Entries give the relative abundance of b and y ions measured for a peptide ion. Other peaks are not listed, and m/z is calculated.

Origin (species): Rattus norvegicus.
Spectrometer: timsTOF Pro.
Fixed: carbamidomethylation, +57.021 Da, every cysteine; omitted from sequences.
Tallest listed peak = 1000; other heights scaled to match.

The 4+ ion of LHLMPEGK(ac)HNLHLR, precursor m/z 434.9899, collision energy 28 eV
251.150 Th, 682 (b2+)
288.203 Th, 552 (y2+)
326.698 Th, 474 (y5++)
364.234 Th, 1000 (b3+)
395.228 Th, 729 (y6++)
425.262 Th, 662 (y3+)
480.280 Th, 458 (y7++)
495.275 Th, 615 (b4+)
508.791 Th, 484 (y8++)
538.346 Th, 896 (y4+)
543.282 Th, 500 (b9++)
573.312 Th, 510 (y9++)
592.328 Th, 542 (b5+)
600.303 Th, 531 (b10++)
621.839 Th, 500 (y10++)
652.389 Th, 651 (y5+)
687.359 Th, 396 (y11++)
721.370 Th, 281 (b6+)
778.392 Th, 104 (b7+)
789.448 Th, 859 (y6+)
812.430 Th, 385 (y13++)
959.553 Th, 333 (y7+)
1016.575 Th, 271 (y8+)
1145.617 Th, 135 (y9+)

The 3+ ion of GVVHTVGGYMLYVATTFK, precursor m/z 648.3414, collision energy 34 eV
393.224 Th, 1000 (b4+)
395.229 Th, 475 (y3+)
435.727 Th, 887 (b9++)
494.272 Th, 674 (b5+)
496.277 Th, 922 (y4+)
567.314 Th, 298 (y5+)
593.341 Th, 411 (b6+)
639.321 Th, 567 (b12++)
666.382 Th, 418 (y6+)
688.855 Th, 454 (b13++)
707.383 Th, 589 (b8+)
825.421 Th, 347 (b16++)
829.445 Th, 716 (y7+)
844.429 Th, 503 (y15++)
870.447 Th, 468 (b9+)
942.529 Th, 724 (y8+)
943.498 Th, 433 (y17++)
1001.487 Th, 433 (b10+)
1073.570 Th, 163 (y9+)
1114.571 Th, 390 (b11+)
1277.635 Th, 220 (b12+)

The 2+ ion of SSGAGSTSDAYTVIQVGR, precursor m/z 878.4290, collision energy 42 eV
232.140 Th, 437 (y2+)
303.130 Th, 636 (b4+)
331.209 Th, 73 (y3+)
447.183 Th, 1000 (b6+)
459.267 Th, 470 (y4+)
548.231 Th, 358 (b7+)
572.352 Th, 411 (y5+)
635.263 Th, 364 (b8+)
671.420 Th, 358 (y6+)
750.290 Th, 768 (b9+)
772.468 Th, 861 (y7+)
821.327 Th, 278 (b10+)
935.531 Th, 556 (y8+)
984.391 Th, 424 (b11+)
1006.568 Th, 324 (y9+)
1085.438 Th, 185 (b12+)
1121.595 Th, 569 (y10+)
1184.507 Th, 384 (b13+)
1208.627 Th, 371 (y11+)
1297.591 Th, 318 (b14+)
1309.675 Th, 245 (y12+)
1396.707 Th, 73 (y13+)
1453.728 Th, 152 (y14+)
1524.765 Th, 159 (y15+)

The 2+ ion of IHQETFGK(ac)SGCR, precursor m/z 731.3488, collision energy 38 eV
251.150 Th, 1000 (b2+)
379.209 Th, 443 (b3+)
392.171 Th, 375 (y3+)
479.203 Th, 312 (y4+)
508.251 Th, 420 (b4+)
609.299 Th, 153 (b5+)
649.309 Th, 517 (y5+)
706.330 Th, 648 (y6+)
756.367 Th, 136 (b6+)
853.398 Th, 301 (y7+)
954.446 Th, 261 (y8+)
983.495 Th, 256 (b8+)
1083.489 Th, 233 (y9+)
1127.548 Th, 585 (b10+)
1211.547 Th, 426 (y10+)

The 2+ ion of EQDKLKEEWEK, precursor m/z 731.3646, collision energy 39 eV
373.135 Th, 797 (b3+)
462.235 Th, 329 (y3+)
591.277 Th, 696 (y4+)
720.320 Th, 874 (y5+)
848.415 Th, 380 (y6+)
871.452 Th, 658 (b7+)
961.499 Th, 1000 (y7+)
1186.574 Th, 114 (b9+)

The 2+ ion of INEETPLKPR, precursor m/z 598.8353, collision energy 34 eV
486.219 Th, 444 (b4+)
513.351 Th, 157 (y4+)
587.267 Th, 261 (b5+)
610.404 Th, 1000 (y5+)
711.451 Th, 131 (y6+)
840.494 Th, 268 (y7+)
969.536 Th, 268 (y8+)
1083.579 Th, 268 (y9+)

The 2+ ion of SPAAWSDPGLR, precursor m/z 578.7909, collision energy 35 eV
256.129 Th, 382 (b3+)
327.166 Th, 388 (b4+)
644.336 Th, 198 (y6+)
830.416 Th, 605 (y7+)
901.453 Th, 1000 (y8+)
972.490 Th, 223 (y9+)